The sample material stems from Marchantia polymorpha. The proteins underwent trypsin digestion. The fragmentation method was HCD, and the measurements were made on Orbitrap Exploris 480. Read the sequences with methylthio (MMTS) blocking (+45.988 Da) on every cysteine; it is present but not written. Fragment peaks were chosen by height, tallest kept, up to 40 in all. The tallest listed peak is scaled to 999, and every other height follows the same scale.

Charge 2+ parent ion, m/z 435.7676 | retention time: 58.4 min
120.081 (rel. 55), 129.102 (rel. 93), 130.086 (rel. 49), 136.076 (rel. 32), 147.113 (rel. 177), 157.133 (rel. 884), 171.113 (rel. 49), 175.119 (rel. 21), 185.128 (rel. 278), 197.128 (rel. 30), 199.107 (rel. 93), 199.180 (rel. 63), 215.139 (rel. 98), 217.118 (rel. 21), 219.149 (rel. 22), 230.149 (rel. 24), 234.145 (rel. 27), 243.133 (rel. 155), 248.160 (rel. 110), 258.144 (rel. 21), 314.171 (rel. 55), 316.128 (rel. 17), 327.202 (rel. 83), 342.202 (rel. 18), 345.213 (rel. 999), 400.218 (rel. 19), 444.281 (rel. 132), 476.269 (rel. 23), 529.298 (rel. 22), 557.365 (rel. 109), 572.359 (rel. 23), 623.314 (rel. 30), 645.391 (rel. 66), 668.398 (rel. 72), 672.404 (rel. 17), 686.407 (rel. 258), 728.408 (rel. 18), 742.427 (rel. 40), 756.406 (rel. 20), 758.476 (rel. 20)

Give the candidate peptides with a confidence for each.
ALELVPTK (secure)

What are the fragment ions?
y3 345.213, a2 157.133, b2 185.128, y6 686.407, y1 147.113, int(LE) 243.133, y4 444.281, y2 248.160, y5 557.365, int(LE-CO) 215.139, int(PT) 199.107, y1-H2O 129.102, y3-H2O 327.202, y6-H2O 668.398, b3 314.171, y1-NH3 130.086, int(PT-CO) 171.113, int(VP) 197.128, y2-H2O 230.149, int(ELV) 342.202

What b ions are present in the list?
b2 and b3.

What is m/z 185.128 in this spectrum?
m/z 185.128, ion b2, the first 2 residues (AL), charge 1+.